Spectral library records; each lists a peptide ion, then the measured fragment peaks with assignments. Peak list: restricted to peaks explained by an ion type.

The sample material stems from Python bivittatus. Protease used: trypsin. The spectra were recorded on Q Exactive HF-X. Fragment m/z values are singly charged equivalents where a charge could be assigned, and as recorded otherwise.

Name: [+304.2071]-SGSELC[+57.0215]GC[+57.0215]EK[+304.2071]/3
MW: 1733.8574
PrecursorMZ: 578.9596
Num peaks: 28
190.064 5 int C[+57.0215]G-CO
218.059 12 int C[+57.0215]G
262.086 3 int C[+57.0215]E-CO
274.122 2 int LC[+57.0215]
290.081 3 int C[+57.0215]E
305.214 9 cleaved tag
378.090 5 int C[+57.0215]GC[+57.0215]
392.247 5 b1
449.268 6 b2
451.320 51 y1
508.305 3 a3
518.290 7 b3-H2O
536.300 16 b3
562.352 14 y2-H2O
637.348 16 a4
647.332 13 b4-H2O
665.343 100 b4
722.383 4 y3-H2O
740.394 18 y3
750.433 8 a5
760.417 3 b5-H2O
778.428 40 b5
797.415 25 y4
910.464 4 a6
938.458 6 b6
939.434 1 y5-H2O
957.446 6 y5
995.474 3 b7
Confidence: very high

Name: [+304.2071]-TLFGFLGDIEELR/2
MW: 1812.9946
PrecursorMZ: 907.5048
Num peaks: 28
120.081 3 imm(F)
158.092 1 y1-NH3
175.119 10 y1
271.177 2 y2-NH3
288.203 12 y2
305.214 4 cleaved tag
378.266 1 a1
406.262 10 b1
417.245 7 y3
491.352 2 a2
519.346 7 b2
659.372 29 y5
666.415 5 b3
723.437 4 b4
831.417 3 y7
842.506 2 a5
870.504 8 b5
944.503 4 y8
983.587 3 b6
1091.564 2 y9
1148.593 8 y10
1155.636 13 b8
1268.716 2 b9
1295.663 10 y11
1397.763 2 b10
1408.746 11 y12
1526.807 1 b11
1813.999 100 precursor
Confidence: very high